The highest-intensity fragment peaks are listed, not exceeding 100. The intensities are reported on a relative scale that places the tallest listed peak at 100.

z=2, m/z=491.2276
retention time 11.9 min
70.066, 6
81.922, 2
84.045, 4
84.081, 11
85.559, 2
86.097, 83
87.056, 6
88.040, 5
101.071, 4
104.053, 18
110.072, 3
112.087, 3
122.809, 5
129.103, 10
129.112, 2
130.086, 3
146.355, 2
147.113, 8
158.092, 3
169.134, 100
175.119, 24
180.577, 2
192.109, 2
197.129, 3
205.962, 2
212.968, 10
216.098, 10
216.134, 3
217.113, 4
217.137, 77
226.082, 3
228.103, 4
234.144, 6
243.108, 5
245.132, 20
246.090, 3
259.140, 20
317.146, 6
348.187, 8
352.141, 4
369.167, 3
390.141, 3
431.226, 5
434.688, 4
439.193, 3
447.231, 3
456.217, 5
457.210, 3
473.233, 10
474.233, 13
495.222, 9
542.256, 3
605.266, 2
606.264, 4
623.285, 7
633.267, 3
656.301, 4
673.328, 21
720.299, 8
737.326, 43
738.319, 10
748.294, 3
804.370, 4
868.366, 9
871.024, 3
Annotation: 147.11 -> y1; 234.14 -> y2; 348.19 -> y3; 495.22 -> y4; 623.29 -> y5; 737.33 -> y6; 369.17 -> y6++; 868.37 -> y7; 434.69 -> y7++; 245.13 -> b2; 129.10 -> y1-H2O; 130.09 -> y1-NH3; 216.13 -> y2-H2O; 431.23 -> y4-CH4SO; 605.27 -> y5-H2O; 606.26 -> y5-NH3; 673.33 -> y6-CH4SO; 720.30 -> y6-NH3; 804.37 -> y7-CH4SO; 217.14 -> a2; 243.11 -> NQ internal; 246.09 -> MN internal; 390.14 -> NQM[+15.9949] internal; 84.05 -> Q-NH3 immonium; 84.08 -> K-NH3 immonium; 86.10 -> L/I immonium; 87.06 -> N immonium; 101.07 -> Q immonium; 104.05 -> M immonium
Leading candidate: LMNQM[+15.9949]NSK (99%)
Molecular formula: C38H68N12O14S2
Precursor mass error: -1.3 ppm
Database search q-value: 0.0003
Observed mass: 980.441 Da
Order not shown by the fragments: none

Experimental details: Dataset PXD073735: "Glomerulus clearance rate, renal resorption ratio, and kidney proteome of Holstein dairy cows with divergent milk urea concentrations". The sample was prepared from Bos taurus. Proteins were proteolysed with trypsin. What were the spectra measured on? Q Exactive HF.